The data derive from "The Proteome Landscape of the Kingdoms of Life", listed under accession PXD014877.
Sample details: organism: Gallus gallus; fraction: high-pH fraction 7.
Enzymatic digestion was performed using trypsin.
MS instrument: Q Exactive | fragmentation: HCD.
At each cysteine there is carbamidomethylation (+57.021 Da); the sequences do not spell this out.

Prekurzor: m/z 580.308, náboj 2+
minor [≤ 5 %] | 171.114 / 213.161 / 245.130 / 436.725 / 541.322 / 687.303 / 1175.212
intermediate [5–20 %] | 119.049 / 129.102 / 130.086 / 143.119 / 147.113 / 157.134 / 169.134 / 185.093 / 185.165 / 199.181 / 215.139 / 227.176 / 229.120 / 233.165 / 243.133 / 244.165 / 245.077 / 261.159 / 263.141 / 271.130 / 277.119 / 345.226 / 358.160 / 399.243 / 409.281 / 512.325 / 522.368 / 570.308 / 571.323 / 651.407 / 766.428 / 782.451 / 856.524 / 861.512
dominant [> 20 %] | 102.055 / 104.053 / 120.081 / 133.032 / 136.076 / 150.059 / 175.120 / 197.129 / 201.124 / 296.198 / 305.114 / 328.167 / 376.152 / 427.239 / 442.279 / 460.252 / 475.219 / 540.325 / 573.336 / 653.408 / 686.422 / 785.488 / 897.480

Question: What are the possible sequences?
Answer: MPVVLLEDIM
Match confidence: very strong, 99%

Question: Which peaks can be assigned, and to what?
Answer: immonium E at 102.06, immonium M at 104.05, y1 at 150.06, y2-18 at 245.13, y2 at 263.14, int. PVV at 296.20, b3 at 328.17, int. LED at 358.16, a4 at 399.24, int. PVVL at 409.28, b4 at 427.24, a5 at 512.33, int. PVVLL at 522.37, b5 at 540.33, int. PVVLLE at 651.41, b6 at 653.41, b7 at 782.45, b8 at 897.48